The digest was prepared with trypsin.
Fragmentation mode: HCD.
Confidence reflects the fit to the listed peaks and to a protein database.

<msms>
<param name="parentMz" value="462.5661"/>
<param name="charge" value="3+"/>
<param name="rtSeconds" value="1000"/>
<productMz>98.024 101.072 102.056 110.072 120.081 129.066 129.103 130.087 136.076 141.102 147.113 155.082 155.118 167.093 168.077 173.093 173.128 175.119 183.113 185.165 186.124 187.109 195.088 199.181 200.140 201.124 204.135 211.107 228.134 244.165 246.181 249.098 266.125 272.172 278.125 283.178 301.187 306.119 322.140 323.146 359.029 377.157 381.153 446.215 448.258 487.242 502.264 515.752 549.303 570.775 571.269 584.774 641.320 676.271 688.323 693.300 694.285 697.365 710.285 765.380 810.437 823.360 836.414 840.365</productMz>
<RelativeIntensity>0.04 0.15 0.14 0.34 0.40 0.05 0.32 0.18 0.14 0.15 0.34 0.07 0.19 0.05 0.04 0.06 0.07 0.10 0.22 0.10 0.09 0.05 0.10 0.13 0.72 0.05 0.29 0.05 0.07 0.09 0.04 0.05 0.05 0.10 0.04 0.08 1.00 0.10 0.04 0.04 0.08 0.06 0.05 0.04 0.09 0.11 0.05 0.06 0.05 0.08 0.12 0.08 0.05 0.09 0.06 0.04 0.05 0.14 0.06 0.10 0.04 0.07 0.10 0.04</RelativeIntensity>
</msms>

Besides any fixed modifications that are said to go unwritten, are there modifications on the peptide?
No modifications to list.

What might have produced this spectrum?
NIQGHASETFPGK
Assignment confidence: firm

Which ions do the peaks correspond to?
147.11 y1, 204.14 y2, 301.19 y3, 448.26 y4, 549.30 y5, 765.38 y7, 836.41 y8, 487.24 y9^2, 515.75 y10^2, 228.13 b2, 129.10 y1-18, 130.09 y1-17, 186.12 y2-18, 187.11 y2-17, 283.18 y3-18, 570.78 y11-18^2, 571.27 y11-17^2, 211.11 b2-17, 200.14 a2, 155.08 internal PG, 167.09 internal GH-28, 195.09 internal GH, 266.13 internal GHA, 323.15 internal QGH, 101.07 imm Q, 102.06 imm E, 110.07 imm H, 120.08 imm F

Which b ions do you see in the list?
b2.

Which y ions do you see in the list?
y1, y2, y3, y4, y5, y7, y8, y9 and y10.

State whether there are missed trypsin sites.
Zero.